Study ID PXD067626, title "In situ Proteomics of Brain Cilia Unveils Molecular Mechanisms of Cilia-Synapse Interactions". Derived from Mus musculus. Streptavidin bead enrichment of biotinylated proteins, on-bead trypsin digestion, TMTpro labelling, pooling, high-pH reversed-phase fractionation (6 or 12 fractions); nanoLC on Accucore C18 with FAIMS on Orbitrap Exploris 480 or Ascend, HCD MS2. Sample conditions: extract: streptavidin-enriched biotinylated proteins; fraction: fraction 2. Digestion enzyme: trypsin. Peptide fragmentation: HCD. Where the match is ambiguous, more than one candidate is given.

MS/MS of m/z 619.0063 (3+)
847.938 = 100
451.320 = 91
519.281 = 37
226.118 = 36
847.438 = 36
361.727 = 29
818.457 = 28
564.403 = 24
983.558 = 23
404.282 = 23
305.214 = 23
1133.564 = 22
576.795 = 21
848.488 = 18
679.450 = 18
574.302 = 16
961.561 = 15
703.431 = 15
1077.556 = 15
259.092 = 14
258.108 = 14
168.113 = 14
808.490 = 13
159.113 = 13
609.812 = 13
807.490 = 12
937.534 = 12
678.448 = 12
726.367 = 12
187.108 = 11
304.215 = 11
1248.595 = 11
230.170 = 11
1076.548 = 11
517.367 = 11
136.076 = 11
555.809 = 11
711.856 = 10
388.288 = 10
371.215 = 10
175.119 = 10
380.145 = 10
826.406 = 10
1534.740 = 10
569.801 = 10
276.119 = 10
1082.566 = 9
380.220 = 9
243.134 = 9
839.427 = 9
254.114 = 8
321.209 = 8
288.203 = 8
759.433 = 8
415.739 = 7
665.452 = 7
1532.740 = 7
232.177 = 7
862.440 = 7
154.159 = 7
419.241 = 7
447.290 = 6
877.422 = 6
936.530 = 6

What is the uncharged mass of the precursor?
Subtract 1.00728 from the m/z and multiply the result by 3: 1853.997 Da.

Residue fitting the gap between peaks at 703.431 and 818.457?
The match is asparagine (N) with deamidation: gap 115.026, residue mass 115.027.

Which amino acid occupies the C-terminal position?
The residue is lysine (K).

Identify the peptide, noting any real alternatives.
1. (tmtpro)-VIGEN(deam)AEDDRK(tmtpro) (prob. 99%)

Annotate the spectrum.
y2^2 304.215 | intact tag 305.214 | y3^2 361.727 | b1 404.282 | y4^2 419.241 | y1 451.320 | b2 517.367 | y6^2 519.281 | y7^2 576.795 | b4 703.431 | y10^2 726.367 | b5 818.457 | b8 1133.564 | b9 1248.595

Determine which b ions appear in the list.
b1, b2, b4, b5, b8 and b9.